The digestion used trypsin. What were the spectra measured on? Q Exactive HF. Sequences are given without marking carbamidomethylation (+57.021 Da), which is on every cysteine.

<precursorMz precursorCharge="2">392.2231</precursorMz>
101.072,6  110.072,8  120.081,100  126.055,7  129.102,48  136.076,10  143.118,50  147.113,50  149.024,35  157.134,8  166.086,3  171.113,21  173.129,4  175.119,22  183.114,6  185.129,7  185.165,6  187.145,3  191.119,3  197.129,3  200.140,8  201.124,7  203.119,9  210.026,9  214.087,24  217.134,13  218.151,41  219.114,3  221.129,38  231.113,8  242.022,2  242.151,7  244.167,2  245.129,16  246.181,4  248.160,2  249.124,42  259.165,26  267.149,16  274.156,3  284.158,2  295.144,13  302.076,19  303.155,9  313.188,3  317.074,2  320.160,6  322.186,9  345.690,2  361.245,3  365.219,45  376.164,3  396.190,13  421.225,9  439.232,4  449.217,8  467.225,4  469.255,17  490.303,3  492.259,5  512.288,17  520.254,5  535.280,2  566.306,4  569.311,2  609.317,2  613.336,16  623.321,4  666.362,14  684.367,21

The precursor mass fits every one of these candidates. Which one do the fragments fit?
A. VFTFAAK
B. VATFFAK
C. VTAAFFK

Pick B, VATFFAK. b and y ion matches: 4 for A, 8 for B and 4 for C.

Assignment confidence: confident
Interpreted peaks: 120.081 [F immonium], 143.118 [a2], 147.113 [y1], 129.102 [y1-H2O], 365.219 [y3], 249.124 [internal TF], 218.151 [y2], 221.129 [internal TF-CO], 171.113 [b2], 684.367 [y6], 512.288 [y4], 613.336 [y5], 267.149 [internal FF-CO], 666.362 [y6-H2O], 396.190 [internal TFF], 295.144 [internal FF], 200.140 [y2-H2O], 231.113 [internal TF-H2O], 201.124 [y2-NH3], 320.160 [internal ATF], 566.306 [b5], 219.114 [internal FA], 191.119 [internal FA-CO], 244.167 [a3]